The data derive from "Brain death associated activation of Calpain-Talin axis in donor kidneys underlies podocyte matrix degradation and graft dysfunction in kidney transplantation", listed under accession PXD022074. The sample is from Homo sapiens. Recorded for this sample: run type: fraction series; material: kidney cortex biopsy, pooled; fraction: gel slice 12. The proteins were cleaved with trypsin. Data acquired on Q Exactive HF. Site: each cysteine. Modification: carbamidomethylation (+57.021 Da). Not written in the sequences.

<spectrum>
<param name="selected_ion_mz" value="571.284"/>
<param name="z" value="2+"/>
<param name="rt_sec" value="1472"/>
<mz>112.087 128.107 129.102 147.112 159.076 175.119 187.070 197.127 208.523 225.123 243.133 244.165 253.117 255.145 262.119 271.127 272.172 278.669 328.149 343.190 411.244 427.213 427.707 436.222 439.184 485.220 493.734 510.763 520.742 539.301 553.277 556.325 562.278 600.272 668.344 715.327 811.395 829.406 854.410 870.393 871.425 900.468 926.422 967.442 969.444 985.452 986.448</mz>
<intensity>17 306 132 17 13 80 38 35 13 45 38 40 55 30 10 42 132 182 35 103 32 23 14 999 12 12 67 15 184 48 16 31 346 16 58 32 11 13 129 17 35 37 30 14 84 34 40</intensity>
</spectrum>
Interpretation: (ac)-LDGEEQRPR
Confidence: highly likely
PTMs: acetylation on the N-terminus | Formula: C46H76N16O18 | Share of listed intensity explained: 82% | Backbone bonds with an ion: 7 of 8 | Protein: Sulfite oxidase, mitochondrial (SUOX, P51687) | Organism: Homo sapiens | Neutral mass: 1140.553 Da
Explained peaks: 436.22 [y7++]; 562.28 [p-H2O++]; 128.11 [a1]; 278.67 [y4++]; 272.17 [y2]; 854.41 [y7-NH3]; 343.19 [y5++]; 969.44 [y8-NH3]; 175.12 [y1]; 493.73 [y8++]; 668.34 [y5-NH3]; 253.12 [b2-H2O]; 539.30 [y4-NH3]; 271.13 [b2]; 986.45 [y8]; 243.13 [a2]; 187.07 [int. GE]; 328.15 [b3]; 871.43 [y7]; 411.24 [y3-NH3]; 556.33 [y4]; 255.15 [y2-NH3]; 427.21 [y7-H2O++]; 112.09 [imm(R-NH3)]; 870.39 [b7]; 967.44 [b8]; 427.71 [y7-NH3++]; 159.08 [int. GE-CO]; 485.22 [y8-NH3++]; 439.18 [b4-H2O]